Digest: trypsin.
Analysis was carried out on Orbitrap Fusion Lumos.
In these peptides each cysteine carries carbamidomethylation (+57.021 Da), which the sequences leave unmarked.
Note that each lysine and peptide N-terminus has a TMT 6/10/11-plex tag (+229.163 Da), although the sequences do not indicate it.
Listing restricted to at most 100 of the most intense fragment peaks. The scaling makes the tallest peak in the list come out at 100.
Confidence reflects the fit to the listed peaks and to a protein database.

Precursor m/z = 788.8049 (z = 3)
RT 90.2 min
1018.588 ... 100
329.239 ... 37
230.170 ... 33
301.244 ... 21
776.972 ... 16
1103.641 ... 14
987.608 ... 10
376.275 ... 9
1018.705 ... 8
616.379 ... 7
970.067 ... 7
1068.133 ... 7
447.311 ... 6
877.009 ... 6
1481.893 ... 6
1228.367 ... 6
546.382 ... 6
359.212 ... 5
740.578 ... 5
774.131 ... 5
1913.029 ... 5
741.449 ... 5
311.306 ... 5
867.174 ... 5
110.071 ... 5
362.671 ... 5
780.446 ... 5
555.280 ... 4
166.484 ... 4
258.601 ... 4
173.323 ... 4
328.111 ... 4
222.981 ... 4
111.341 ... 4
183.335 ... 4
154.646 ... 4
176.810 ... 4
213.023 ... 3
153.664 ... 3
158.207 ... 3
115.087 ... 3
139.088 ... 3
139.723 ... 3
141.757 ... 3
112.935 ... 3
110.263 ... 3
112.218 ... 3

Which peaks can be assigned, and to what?
230.170 whole tag, 301.244 a1, 329.239 b1, 376.275 y1, 447.311 y2, 546.382 y3, 555.280 int PSVAEA, 741.449 y12++, 776.972 y13++, 877.009 y15++, 970.067 y17++, 987.608 y8, 1018.588 y18++, 1481.893 y12

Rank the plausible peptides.
VPSVAEAPQLRPSGTVVAK (confident, 99%)

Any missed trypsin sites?
Missed sites: 0.